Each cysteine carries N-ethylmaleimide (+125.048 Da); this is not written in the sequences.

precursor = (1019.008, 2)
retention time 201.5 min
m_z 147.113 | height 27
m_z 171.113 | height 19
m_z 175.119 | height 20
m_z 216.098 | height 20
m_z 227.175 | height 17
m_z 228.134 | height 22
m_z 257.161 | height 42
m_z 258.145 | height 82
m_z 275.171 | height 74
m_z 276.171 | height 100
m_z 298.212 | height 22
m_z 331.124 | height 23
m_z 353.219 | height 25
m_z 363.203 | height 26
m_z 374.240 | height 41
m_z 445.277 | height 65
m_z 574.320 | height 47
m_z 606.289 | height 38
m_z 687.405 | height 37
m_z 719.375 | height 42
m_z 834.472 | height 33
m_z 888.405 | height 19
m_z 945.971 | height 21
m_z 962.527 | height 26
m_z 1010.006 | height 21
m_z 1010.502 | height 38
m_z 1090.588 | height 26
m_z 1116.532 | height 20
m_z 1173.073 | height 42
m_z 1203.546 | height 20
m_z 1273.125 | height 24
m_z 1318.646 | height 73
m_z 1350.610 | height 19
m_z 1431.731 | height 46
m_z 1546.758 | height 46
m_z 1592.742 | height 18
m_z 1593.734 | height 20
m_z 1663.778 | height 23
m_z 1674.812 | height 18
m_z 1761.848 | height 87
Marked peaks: y1 (147.113) | internal AV (171.113) | internal SQ (216.098) | internal VQ (228.134) | y2-18 (257.161) | y2-17 (258.145) | y2 (275.171) | b2 (276.171) | internal SQD (331.124) | b3 (363.203) | y3 (374.240) | y4 (445.277) | y5 (574.320) | b5 (606.289) | y6 (687.405) | b6 (719.375) | y7 (834.472) | y8 (962.527) | precursor-18^2 (1010.006) | precursor-17^2 (1010.502) | y9 (1090.588) | b9 (1203.546) | y10 (1318.646) | b10 (1350.610) | y11 (1431.731) | y12 (1546.758) | b12 (1592.742) | b12 M+1 (1593.734) | b13 (1663.778) | y13 (1674.812) | y14 (1761.848)
Peptide matches: {"FKSQDICQQFLEAVQK": "99%"}
Calculated mass: 2036.0037 Da; Explained intensity: 85%; Bonds covered: 14 of 15; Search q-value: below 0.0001; Source protein: E3 SUMO-protein ligase RanBP2 (Nup358, A0A0B4K7J2); Residues: 1720-1735; Species: Drosophila melanogaster

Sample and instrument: The sample under study is from Drosophila melanogaster. Sample details: strain: S2R+; material: cells; genotype: control knockdown (lacZ dsRNA). Proteolysis was carried out with trypsin. Peptides were fragmented with HCD and the spectra were recorded on Q Exactive Plus.